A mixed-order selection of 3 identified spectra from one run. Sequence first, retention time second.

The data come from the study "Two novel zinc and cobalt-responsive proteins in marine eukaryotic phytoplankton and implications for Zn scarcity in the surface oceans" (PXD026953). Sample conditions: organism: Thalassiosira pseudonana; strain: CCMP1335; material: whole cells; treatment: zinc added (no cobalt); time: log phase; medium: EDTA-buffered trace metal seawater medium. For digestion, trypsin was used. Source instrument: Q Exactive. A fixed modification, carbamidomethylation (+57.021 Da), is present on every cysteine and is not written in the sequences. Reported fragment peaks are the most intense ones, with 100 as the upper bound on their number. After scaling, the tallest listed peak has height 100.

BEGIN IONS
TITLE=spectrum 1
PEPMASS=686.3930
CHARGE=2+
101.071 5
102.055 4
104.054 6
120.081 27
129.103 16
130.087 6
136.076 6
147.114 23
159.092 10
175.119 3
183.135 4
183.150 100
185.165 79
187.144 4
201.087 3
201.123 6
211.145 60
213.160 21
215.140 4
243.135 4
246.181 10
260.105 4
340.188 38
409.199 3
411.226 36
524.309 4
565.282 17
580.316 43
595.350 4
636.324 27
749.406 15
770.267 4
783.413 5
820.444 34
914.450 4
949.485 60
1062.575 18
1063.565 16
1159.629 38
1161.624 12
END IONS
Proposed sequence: VIPLEAIAGMMVK
Confidence in the match: high
Identified fragments: internal IP-CO 183.150, a(2) 185.165, internal IP 211.145, y(9) 949.485, y(11)++ 580.316, internal PLE 340.188, y(11) 1159.629, internal PLEA 411.226, y(8) 820.444, y(6) 636.324, y(1) 147.114, b(2) 213.160, y(10) 1062.575, y(5) 565.282, y(1)-H2O 129.103, y(7) 749.406, y(2) 246.181, imm M 104.054, y(1)-NH3 130.087, imm E 102.055, internal LE 243.135, internal PLEAI 524.309, internal PLEAIA 595.350, internal AGM 260.105, internal LE-CO 215.140, internal EA 201.087
Retention time: 209.8 min

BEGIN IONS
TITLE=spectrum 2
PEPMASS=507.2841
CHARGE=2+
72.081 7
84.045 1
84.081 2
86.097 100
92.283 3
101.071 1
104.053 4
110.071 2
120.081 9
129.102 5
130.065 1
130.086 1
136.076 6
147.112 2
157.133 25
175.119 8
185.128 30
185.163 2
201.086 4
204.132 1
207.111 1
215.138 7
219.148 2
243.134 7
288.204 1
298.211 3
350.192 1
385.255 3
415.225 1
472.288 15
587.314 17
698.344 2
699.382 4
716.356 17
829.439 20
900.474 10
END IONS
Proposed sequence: IALEDSPLR
Confidence in the match: high
Identified fragments: imm L/I 86.097, b(2) 185.128, a(2) 157.133, y(7) 829.439, y(6) 716.356, y(5) 587.314, y(4) 472.288, y(8) 900.474, y(1) 175.119, internal LE 243.134, internal LE-CO 215.138, b(3) 298.211, y(3) 385.255, y(6)-H2O 698.344, imm E-H2O 84.045, y(7)++ 415.225, y(2) 288.204
Retention time: 96.7 min

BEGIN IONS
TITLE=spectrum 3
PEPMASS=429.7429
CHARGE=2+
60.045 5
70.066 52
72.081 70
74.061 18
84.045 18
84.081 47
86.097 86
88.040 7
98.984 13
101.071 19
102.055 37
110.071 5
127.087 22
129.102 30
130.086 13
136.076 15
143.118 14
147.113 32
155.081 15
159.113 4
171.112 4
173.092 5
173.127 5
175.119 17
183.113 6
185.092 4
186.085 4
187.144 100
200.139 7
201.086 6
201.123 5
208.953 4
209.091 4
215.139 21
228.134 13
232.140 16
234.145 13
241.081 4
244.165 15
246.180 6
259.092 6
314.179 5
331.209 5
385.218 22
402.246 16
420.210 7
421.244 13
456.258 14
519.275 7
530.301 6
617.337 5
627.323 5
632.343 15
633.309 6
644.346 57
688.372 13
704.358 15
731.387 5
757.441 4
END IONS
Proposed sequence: TLNQAVGR
Confidence in the match: high
Identified fragments: a(2) 187.144, imm L/I 86.097, imm V 72.081, y(6) 644.346, y(4)-NH3 385.218, b(2) 215.139, imm Q 101.071, a(1) 74.061, imm Q-NH3 84.045, y(1) 175.119, y(4) 402.246, y(2) 232.140, internal AV-CO 143.118, internal LN 228.134, internal LN-CO 200.139, y(5) 530.301, y(3) 331.209, y(6)-NH3 627.323, y(3)-NH3 314.179, internal AV 171.112
Retention time: 34.8 min